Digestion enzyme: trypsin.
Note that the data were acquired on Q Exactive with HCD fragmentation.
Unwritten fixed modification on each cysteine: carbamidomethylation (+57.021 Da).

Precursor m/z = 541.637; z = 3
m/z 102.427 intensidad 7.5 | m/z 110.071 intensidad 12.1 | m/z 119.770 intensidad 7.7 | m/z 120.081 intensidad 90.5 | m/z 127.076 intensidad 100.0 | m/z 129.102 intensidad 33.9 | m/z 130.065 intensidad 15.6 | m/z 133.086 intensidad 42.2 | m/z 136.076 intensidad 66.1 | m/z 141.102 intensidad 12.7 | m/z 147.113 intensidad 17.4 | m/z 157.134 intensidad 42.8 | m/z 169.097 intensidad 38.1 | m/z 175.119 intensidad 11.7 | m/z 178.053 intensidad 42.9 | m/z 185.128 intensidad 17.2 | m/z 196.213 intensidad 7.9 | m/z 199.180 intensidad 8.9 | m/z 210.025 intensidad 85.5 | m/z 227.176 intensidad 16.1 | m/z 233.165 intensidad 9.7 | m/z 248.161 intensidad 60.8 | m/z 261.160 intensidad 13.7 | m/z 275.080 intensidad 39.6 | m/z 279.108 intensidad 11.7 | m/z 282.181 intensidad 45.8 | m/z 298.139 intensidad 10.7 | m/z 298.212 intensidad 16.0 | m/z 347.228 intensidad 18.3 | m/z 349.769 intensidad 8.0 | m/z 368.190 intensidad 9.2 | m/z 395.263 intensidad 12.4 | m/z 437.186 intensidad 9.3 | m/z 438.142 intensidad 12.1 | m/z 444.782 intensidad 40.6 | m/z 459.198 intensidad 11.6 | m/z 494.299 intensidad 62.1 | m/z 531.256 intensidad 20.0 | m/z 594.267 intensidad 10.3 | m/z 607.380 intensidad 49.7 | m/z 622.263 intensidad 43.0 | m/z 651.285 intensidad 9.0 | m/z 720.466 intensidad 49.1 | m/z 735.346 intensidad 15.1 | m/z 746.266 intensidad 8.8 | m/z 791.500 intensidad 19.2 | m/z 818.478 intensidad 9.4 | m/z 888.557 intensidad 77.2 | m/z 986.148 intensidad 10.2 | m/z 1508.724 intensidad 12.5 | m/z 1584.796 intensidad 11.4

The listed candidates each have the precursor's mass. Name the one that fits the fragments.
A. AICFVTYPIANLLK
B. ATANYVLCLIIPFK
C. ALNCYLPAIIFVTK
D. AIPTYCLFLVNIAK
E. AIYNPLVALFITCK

C fits best.

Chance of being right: 0.99
Explained peaks:
120.081 → imm F
129.102 → y1-H2O
136.076 → imm Y
141.102 → int. PA-CO
147.113 → y1
157.134 → a2
169.097 → int. PA
185.128 → b2
199.180 → int. II-CO
227.176 → int. II
233.165 → int. IF-CO
248.161 → y2
261.160 → int. IF
275.080 → int. NC
282.181 → int. LPA
298.212 → int. AII
347.228 → y3
395.263 → int. LPAI
437.186 → int. CYL
438.142 → int. NCY
444.782 → y8^2+
459.198 → b4
494.299 → y4
594.267 → a5
607.380 → y5
622.263 → b5
720.466 → y6
735.346 → b6
791.500 → y7
888.557 → y8